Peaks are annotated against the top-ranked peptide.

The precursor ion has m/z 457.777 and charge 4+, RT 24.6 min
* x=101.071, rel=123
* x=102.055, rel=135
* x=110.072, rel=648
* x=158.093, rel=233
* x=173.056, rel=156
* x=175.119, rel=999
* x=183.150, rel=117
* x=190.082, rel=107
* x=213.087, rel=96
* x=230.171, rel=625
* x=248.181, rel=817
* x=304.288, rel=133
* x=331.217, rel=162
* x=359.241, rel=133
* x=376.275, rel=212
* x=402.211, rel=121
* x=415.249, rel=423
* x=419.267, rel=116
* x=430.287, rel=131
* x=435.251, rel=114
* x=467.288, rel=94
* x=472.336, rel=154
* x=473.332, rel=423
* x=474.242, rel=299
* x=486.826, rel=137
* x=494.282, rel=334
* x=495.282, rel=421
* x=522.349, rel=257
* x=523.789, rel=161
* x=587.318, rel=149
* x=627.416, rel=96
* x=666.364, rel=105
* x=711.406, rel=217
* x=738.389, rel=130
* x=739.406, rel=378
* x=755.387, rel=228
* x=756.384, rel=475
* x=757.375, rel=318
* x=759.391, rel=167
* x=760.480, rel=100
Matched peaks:
mz,ion
101.071,imm. Q
102.055,imm. E
230.171,cleaved tag
376.275,y1
415.249,b2
472.336,y4(2+)
473.332,y2
495.282,b3-17
756.384,b5
Plausible peptides:
1) [+229.1629]-GQPDEELK[+229.1629]PK[+229.1629]: 99%
Theoretical neutral mass: 1827.0710 Da
Matched intensity: 29%
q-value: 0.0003
Source protein: Tyrosine--tRNA ligase, cytoplasmic (Yars1, Q4KM49)
Residues: 475-484
Taxon: Rattus norvegicus
Residues whose order the peaks leave open: G1-Q2, P3-E5, L7-K8

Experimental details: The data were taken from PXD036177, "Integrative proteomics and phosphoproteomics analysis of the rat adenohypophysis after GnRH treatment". Organism(s): Rattus norvegicus. Experimental condition: material: adenohypophysis; multiplexed conditions: negative control and GnRH (gonadorelin) treated. Protease used: trypsin. Fragmentation was carried out by HCD, with Q Exactive HF as the instrument.